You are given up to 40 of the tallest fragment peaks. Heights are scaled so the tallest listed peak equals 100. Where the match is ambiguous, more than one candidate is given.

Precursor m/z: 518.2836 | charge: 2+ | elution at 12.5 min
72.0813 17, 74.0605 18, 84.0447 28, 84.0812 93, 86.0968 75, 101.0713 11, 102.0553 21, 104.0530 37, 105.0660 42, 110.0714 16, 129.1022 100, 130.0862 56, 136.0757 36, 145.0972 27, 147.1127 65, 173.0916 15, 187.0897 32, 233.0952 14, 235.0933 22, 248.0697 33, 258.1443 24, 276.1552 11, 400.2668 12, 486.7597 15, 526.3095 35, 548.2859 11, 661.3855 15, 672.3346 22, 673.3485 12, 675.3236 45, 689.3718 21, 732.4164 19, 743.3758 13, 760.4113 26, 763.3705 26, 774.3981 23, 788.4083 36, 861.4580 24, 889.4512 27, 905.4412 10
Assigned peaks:
- y1+, 147.11
- y2+, 276.16
- b4+, 526.31
- b5+, 689.37
- b6+, 760.41
- b7+, 889.45
- y1-H2O+, 129.10
- y1-NH3+, 130.09
- y2-H2O+, 258.14
- b6-NH3+, 743.38
- a6+, 732.42
- a7+, 861.46
- E-H2O immonium, 84.04
- K-NH3 immonium, 84.08
- L/I immonium, 86.10
- Q immonium, 101.07
- E immonium, 102.06
- Y immonium, 136.08
Assignment: RLQQYAEK
Probability correct: 99%
PTMs: none | Formula: C45H74N14O14 | Monoisotopic mass: 1034.5509 Da | Share of listed intensity explained: 58% | Cleavages seen: 4 of 7 | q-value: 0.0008 | Observed mass: 1034.553 Da | Order not shown by the fragments: R1-Q4

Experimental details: This sample is of Mytilus edulis origin. Experimental condition: material: digestive gland mitochondria; extract: phosphoprotein enrichment; treatment: hypoxia-reoxygenation (10 min anoxia, 15 min reoxygenation). The protease used was trypsin. Data were collected on Q Exactive.